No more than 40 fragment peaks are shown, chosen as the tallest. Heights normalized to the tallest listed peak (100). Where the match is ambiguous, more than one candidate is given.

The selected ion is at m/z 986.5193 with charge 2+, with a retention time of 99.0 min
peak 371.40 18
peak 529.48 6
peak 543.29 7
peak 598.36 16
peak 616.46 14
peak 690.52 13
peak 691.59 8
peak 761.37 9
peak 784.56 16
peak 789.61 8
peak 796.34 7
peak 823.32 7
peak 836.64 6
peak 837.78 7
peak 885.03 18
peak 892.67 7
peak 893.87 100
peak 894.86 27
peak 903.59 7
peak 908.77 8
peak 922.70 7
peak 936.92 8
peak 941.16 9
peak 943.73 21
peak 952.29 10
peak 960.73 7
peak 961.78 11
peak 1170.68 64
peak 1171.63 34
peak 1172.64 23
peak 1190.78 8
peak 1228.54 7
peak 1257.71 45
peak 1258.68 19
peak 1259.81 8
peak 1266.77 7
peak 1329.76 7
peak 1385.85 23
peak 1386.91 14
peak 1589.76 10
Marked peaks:
mz,ion
371.40,y3 +VPR
543.29,y5 +GD
690.52,y6 +F
789.61,y7 +V
903.59,y8 +N
960.73,y9 +G
1170.68,y11 +PL
1257.71,y12 +S
1385.85,y14 +GA
1589.76,y16 +GF
893.87,y18++ +PV
936.92,y19++ +S
784.56,b9-H2O
616.46,a7
691.59,y6 isotope
1171.63,y11 isotope
1258.68,y12 isotope
1386.91,y14 isotope
Candidate: VSPVGFGASPLGNVFGDVPR
Certainty: almost certain
Mods: none
Formula: C90H138N24O26
Mass error: +1.3 ppm
Cleavages seen: 12 of 19
Precursor neutral mass: 1971.024 Da

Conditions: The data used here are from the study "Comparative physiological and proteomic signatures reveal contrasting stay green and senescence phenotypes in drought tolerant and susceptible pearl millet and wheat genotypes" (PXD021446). Organisms in this study: Triticum aestivum and [Pennisetum] glaucum subsp. monodii. Sample details: extract: total protein, SDS-PAGE pre-fractionated, in-gel tryptic digest. The proteins were cleaved with trypsin. Fragmentation was carried out by CID, with LTQ Orbitrap Elite as the instrument. The fragment scans are low resolution (about ±0.5 m/z).